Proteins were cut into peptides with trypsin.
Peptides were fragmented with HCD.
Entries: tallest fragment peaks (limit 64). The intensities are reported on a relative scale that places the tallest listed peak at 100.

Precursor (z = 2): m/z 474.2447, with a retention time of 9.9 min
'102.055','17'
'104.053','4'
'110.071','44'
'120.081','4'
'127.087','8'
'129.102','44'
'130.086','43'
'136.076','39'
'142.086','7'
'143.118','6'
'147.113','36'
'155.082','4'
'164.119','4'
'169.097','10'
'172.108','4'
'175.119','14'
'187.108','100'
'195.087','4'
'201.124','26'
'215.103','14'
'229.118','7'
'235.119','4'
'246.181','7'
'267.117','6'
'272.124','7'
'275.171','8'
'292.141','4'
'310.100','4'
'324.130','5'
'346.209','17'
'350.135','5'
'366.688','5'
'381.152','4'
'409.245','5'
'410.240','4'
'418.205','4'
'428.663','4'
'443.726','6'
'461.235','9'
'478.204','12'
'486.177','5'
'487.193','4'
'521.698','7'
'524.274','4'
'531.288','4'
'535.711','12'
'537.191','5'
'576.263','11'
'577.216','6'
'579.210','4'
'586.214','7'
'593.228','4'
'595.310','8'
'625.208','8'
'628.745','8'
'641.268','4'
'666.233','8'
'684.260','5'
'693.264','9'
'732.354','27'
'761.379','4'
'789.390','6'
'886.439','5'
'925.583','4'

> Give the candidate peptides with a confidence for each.
#1 VSTELGGER - 95%

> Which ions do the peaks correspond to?
102.06: E immonium | 169.10: b2-H2O | 175.12: y1 | 187.11: b2 | 418.21: y4 | 531.29: y5 | 761.38: y7

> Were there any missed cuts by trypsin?
No.

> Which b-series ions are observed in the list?
b2.

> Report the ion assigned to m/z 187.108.
m/z 187.108 = b2; the first 2 residues (VS), charge 1+.

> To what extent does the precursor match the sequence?
Calculated m/z: 474.2433; error: +3.0 ppm.